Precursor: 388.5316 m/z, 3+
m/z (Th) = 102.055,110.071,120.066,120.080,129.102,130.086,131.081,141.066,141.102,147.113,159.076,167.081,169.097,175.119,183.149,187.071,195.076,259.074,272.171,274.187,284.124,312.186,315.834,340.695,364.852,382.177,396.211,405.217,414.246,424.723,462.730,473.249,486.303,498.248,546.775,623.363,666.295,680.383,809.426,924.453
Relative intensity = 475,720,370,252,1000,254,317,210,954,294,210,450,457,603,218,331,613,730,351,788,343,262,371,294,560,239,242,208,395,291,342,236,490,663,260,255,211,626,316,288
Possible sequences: {"APADEGHRPLT": "99%"}
Mods: none
Monoisotopic mass: 1162.5731 Da
Matched intensity: 53%
Bonds covered: 8 of 10
From protein: Small integral membrane protein 13 (SMIM13, P0DJ93)
Organism: Homo sapiens
Neutral mass: 1162.573 Da
Order not shown by the fragments: R8-L10
Marked peaks: {"102.06": "y1-H2O", "110.07": "imm(H)", "120.07": "y1", "141.10": "a2", "159.08": "internal AD-CO", "169.10": "b2", "187.07": "internal AD", "284.12": "internal PAD", "312.19": "y5^2", "340.70": "y6^2", "364.85": "y10^3", "396.21": "y7-H2O^2", "405.22": "y7^2", "462.73": "y8^2", "486.30": "y4", "498.25": "y9^2", "546.78": "y10^2", "623.36": "y5", "680.38": "y6", "809.43": "y7", "924.45": "y8"}

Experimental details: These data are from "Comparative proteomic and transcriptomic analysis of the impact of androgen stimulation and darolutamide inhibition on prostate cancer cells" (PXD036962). Sample origin: Homo sapiens. Androgen-sensitive VCaP prostate cancer cells were stimulated with the synthetic androgen R1881 and treated with the AR antagonist darolutamide, and profiled by label-free proteomics at two time points. The study compares protein responses with transcript responses to androgen stimulation and AR inhibition. Recorded for this sample: strain: VCaP; material: prostate cancer cell line. The digest was prepared with trypsin. Instrument: Q Exactive Plus (fragmentation by HCD).